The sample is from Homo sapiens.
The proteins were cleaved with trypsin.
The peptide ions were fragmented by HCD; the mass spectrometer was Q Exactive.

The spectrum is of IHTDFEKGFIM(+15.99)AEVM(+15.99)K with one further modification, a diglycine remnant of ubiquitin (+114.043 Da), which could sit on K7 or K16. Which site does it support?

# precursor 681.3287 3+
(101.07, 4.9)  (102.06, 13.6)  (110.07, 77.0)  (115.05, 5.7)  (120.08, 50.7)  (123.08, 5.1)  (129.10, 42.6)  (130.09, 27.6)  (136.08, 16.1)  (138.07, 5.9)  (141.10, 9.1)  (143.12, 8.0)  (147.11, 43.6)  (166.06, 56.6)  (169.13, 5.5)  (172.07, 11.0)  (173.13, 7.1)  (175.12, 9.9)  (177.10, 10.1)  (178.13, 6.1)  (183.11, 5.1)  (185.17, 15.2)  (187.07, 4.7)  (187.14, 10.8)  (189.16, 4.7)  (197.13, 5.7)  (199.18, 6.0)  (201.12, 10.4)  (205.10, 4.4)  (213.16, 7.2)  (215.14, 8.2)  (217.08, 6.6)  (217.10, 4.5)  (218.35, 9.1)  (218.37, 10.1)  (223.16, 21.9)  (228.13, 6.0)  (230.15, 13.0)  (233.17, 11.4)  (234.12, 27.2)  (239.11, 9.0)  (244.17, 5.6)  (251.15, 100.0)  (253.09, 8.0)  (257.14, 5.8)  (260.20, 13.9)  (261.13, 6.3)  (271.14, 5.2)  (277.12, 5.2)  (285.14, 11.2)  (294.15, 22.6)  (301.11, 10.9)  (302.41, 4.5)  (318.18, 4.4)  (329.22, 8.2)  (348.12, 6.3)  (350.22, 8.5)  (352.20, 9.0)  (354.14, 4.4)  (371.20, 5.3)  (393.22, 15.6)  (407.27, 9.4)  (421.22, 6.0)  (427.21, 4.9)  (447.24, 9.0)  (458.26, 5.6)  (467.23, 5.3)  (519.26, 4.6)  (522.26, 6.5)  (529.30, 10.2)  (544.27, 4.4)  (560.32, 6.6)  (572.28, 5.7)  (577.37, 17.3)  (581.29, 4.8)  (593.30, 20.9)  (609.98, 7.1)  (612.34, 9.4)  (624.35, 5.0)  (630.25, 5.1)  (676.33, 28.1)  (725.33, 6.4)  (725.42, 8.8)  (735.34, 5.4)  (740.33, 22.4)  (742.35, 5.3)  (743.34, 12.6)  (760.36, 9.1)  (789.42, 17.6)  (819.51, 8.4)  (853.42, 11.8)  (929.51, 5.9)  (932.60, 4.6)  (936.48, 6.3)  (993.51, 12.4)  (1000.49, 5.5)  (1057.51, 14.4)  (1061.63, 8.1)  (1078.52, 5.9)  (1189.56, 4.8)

Checked against y1 at 147.11, y2 at 294.15 and y6 at 740.33: K7 fits, no fit for K16. The modification is assigned to K7: IHTDFEK(+114.04)GFIM(+15.99)AEVM(+15.99)K.

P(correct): 99%
Peak assignments: 147.11 -> y1 | 294.15 -> y2 | 393.22 -> y3 | 522.26 -> y4 | 593.30 -> y5 | 740.33 -> y6 | 853.42 -> y7 | 427.21 -> y7²⁺ | 1000.49 -> y8 | 1057.51 -> y9 | 251.15 -> b2 | 352.20 -> b3 | 467.23 -> b4 | 743.34 -> b6 | 1189.56 -> b9 | 129.10 -> y1-H2O | 130.09 -> y1-NH3 | 230.15 -> y2-CH4SO | 277.12 -> y2-NH3 | 329.22 -> y3-CH4SO | 458.26 -> y4-CH4SO | 529.30 -> y5-CH4SO | 676.33 -> y6-CH4SO | 789.42 -> y7-CH4SO | 936.48 -> y8-CH4SO | 993.51 -> y9-CH4SO | 725.33 -> b6-H2O | 223.16 -> a2 | 318.18 -> int(GFI) | 348.12 -> int(M(+15.99)AE) | 354.14 -> int(HTD) | 447.24 -> int(K(+114.04)GF) | 519.26 -> int(FEK(+114.04)) | 560.32 -> int(K(+114.04)GFI) | 102.06 -> immonium E | 110.07 -> immonium H | 120.08 -> immonium F